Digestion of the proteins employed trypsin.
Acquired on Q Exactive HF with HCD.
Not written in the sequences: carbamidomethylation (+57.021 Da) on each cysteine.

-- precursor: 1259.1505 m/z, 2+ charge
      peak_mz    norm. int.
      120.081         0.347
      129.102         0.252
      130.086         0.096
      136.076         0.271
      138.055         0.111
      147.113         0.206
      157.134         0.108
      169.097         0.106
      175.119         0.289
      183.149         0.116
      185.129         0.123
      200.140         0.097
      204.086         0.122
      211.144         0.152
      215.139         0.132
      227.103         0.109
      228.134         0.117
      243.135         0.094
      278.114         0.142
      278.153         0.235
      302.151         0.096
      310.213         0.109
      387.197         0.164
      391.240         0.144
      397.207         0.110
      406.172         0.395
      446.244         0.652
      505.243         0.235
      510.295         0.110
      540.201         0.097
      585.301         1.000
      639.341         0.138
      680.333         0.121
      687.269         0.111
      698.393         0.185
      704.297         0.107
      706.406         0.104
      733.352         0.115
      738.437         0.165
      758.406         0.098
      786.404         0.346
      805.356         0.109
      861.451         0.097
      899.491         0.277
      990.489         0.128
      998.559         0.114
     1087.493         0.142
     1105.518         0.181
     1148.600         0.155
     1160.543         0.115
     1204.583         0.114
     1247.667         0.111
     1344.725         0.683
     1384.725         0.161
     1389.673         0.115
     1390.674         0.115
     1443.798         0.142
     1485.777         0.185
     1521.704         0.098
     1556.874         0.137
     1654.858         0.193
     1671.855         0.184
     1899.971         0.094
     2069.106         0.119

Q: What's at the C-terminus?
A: Lysine, symbol K.

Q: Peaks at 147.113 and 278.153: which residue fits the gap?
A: Spacing 131.040 -> methionine (M), residue mass 131.040.

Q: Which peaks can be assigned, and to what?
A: 147.113 = y1, 278.153 = y2, 391.240 = y3, 1148.600 = y10, 1247.667 = y11, 1384.725 = y12, 1485.777 = y13, 1671.855 = y14, 1899.971 = y16, 278.114 = b2, 406.172 = b3, 505.243 = b4, 733.352 = b6, 129.102 = y1-H2O, 130.086 = y1-NH3, 136.076 = imm(Y)

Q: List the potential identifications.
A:
1. YNQVIDIWTHVNSELSNILMK (prob. 90%)

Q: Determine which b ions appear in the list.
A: b2, b3, b4 and b6.